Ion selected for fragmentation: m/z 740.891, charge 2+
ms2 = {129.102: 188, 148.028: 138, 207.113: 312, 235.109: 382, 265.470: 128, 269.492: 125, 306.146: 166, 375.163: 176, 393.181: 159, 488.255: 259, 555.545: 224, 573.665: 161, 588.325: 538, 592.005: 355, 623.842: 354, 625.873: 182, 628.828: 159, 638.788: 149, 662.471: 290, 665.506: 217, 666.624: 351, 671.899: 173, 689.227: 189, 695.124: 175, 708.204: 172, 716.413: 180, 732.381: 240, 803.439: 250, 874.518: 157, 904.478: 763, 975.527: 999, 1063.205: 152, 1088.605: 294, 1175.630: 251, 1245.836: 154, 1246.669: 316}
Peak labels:
m/z 716.41: y7
m/z 803.44: y8 +S
m/z 904.48: y9 +T
m/z 975.53: y10 +A
m/z 1088.61: y11 +L
m/z 1175.63: y12 +S
m/z 588.33: y12^2
m/z 1246.67: y13 +A
m/z 623.84: y13^2
m/z 235.11: b2 +AY
m/z 306.15: b3 +A
m/z 393.18: b4 +S
m/z 375.16: b4-18
m/z 488.26: b5-18
m/z 207.11: a2
m/z 732.38: p-17^2
Candidates:
#1 AYASLATSADKGAVR [99%]
Mods: none
Chemical formula: C63H105N19O22
Backbone bonds with an ion: 7 of 14
Measured neutral mass: 1479.767 Da
Order not fixed by the main ion series: A1-Y2, A9-R15

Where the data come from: Protease for the digest: trypsin. The instrument in this experiment was LTQ Orbitrap Elite; ions were fragmented by HCD.